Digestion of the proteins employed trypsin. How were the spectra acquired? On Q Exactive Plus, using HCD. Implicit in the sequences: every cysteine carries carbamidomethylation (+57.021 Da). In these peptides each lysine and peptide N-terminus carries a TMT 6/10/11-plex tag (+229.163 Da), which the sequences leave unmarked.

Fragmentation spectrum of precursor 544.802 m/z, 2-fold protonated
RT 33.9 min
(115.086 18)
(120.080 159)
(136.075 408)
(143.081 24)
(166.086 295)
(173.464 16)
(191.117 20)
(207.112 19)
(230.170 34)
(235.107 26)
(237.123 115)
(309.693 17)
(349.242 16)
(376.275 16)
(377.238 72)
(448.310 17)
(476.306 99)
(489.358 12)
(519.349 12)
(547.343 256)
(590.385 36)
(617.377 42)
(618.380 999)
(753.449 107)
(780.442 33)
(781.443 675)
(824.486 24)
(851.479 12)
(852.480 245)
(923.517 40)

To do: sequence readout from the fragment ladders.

In neutral form, the 2+ precursor at m/z 544.802 has a mass of 1087.589 Da.

b series, reading in from the N-terminus, initial value a proton (1.007):
b1 377.238: +376.231 = F with the terminal +229.16
b2 476.306: +99.068 = V
b3 547.343: +71.037 = A
b4 618.380: +71.037 = A
b5 781.443: +163.063 = Y
b6 852.480: +71.037 = A
b7 923.517: +71.037 = A
MH+ minus water minus the last b ion: 147.07 = F

Assigned peptide FVAAYAAF, theoretical mass 1087.591 Da.

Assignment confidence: confident
Annotation: internal AA-CO = 115.086, imm. F = 120.080, imm. Y = 136.075, internal AA = 143.081, y1 = 166.086, internal AY-CO = 207.112, intact tag = 230.170, internal AY = 235.107, y2 = 237.123, a1 = 349.242, b1 = 377.238, a2 = 448.310, b2 = 476.306, a3 = 519.349, b3 = 547.343, a4 = 590.385, b4 = 618.380, a5 = 753.449, b5 = 781.443, a6 = 824.486, b6 = 852.480, b7 = 923.517